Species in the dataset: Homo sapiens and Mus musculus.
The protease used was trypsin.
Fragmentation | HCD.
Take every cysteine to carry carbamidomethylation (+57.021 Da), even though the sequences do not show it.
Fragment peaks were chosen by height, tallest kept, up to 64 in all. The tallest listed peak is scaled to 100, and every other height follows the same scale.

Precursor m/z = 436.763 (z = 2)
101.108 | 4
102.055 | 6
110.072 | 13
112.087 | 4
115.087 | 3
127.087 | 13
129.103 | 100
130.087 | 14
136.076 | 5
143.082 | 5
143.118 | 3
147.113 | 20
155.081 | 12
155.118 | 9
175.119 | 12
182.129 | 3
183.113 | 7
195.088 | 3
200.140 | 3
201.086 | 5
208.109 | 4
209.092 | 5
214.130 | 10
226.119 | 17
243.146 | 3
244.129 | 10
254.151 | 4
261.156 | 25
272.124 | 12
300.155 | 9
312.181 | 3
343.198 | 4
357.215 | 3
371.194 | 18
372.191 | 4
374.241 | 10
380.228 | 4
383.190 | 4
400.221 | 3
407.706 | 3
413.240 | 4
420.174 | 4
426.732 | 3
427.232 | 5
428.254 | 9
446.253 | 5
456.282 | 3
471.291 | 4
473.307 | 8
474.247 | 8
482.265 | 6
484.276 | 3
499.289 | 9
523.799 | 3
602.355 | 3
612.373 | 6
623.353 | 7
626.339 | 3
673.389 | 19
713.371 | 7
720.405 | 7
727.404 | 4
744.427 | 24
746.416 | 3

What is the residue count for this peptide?
8 residues long.

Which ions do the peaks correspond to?
a1 = 101.108; E immonium = 102.055; y1-H2O = 129.103; y1-NH3 = 130.087; y1 = 147.113; b2-H2O = 182.129; b2-NH3 = 183.113; b2 = 200.140; y2-H2O = 243.146; y2-NH3 = 244.129; b3-NH3 = 254.151; y2 = 261.156; int. AAE = 272.124; int. AEV = 300.155; y3-NH3 = 357.215; int. AAEV = 371.194; y3 = 374.241; b4-NH3 = 383.190; b4 = 400.221; int. AEVL = 413.240; p-NH3++ = 428.254; y4-NH3 = 456.282; a5 = 471.291; y4 = 473.307; b5-NH3 = 482.265; b5 = 499.289; y5 = 602.355; b6 = 612.373; y6 = 673.389; y7-NH3 = 727.404; y7 = 744.427

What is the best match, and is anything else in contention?
KAAEVLNK, probability 0.99

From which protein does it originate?
Heterogeneous nuclear ribonucleoprotein M (HNRNPM, P52272, Homo sapiens), residues 127 to 134 (other genes whose proteins hold it: 1).

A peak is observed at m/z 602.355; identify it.
The annotation at m/z 602.355 is y5, which stands for the last 5 residues (EVLNK), charge 1+.

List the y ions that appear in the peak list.
y1, y2, y3, y4, y5, y6 and y7.

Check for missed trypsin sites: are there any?
The number of missed sites is 1: after K1.